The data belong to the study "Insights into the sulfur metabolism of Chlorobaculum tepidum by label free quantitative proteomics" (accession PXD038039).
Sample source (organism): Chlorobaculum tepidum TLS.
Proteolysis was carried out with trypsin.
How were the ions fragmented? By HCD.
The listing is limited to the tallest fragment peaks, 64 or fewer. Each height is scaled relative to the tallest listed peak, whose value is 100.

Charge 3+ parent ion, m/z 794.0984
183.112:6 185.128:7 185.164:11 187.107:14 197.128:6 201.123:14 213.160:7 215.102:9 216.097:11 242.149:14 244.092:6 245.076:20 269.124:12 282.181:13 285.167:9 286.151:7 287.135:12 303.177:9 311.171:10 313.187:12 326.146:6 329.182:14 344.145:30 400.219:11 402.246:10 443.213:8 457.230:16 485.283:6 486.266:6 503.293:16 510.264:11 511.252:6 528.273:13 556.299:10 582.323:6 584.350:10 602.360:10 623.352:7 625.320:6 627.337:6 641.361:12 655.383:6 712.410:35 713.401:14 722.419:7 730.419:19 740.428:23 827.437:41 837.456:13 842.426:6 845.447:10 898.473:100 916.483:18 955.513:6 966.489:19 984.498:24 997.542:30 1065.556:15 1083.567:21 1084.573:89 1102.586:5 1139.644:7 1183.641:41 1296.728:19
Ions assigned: no assignments
Matches: not identified